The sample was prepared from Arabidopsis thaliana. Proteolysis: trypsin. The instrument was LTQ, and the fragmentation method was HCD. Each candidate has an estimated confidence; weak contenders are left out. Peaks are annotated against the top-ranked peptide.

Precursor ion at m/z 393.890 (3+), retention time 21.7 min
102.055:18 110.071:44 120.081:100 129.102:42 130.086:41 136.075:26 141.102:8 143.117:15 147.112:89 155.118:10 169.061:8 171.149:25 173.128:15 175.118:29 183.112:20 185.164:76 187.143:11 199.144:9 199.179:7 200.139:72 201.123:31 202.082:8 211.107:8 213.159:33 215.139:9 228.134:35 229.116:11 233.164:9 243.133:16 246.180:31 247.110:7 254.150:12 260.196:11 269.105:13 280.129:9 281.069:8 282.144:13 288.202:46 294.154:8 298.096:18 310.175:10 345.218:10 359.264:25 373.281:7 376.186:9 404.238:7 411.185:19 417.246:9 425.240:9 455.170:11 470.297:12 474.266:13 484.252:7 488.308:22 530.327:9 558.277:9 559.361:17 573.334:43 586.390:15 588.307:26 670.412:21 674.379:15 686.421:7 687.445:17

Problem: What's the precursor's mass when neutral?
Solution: 1178.648 Da [(m/z − 1.00728) × 3].

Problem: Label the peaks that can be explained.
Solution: y1 = 147.112, a2 = 185.164, imm(H) = 110.071, y1-H2O = 129.102, y1-NH3 = 130.086, b2 = 213.159, y2 = 246.180, y6 = 670.412, y3++ = 173.128, PLDV internal = 425.240, y7++ = 404.238, y8++ = 484.252

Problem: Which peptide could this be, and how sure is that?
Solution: LVC(+57.02)HPLDVVK (99%)

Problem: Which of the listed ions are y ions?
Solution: y1, y2, y3, y6, y7 and y8.

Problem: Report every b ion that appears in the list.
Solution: b2.

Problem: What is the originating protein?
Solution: Mitochondrial thiamine diphosphate carrier 1 (At3g21390, Q8RXZ9), residues 250 to 259; number of other genes with the same peptide: 5.